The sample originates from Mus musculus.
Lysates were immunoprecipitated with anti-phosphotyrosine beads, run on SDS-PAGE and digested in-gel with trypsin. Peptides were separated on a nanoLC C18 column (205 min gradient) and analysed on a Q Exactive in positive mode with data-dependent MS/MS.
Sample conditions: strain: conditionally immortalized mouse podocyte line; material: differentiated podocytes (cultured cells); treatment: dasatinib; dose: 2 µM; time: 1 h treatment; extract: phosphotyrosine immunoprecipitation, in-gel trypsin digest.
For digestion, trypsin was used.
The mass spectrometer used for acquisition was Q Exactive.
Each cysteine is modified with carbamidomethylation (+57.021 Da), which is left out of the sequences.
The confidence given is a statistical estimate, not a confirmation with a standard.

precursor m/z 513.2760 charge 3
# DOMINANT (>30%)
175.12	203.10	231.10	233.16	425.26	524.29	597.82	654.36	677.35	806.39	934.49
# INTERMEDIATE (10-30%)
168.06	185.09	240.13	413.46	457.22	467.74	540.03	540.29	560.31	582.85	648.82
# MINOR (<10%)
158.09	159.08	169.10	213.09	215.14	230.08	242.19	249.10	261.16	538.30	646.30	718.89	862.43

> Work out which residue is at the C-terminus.
Arginine [R].

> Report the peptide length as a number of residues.
The peptide has 12 residues.

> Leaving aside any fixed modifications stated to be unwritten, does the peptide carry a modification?
No modification to report.

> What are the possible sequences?
TELFLKEHDHLR
Match probability: 99%

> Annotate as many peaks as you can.
y1-NH3 (158.09); y1 (175.12); a2 (203.10); b2-H2O (213.09); b2 (231.10); internal LF-CO (233.16); internal LK (242.19); internal LF (261.16); y3 (425.26); y7(2+) (467.74); y8(2+) (524.29); y4 (540.29); y9(2+) (597.82); y10(2+) (654.36); y5 (677.35); y11(2+) (718.89); y6 (806.39); y7 (934.49)

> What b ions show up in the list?
b2.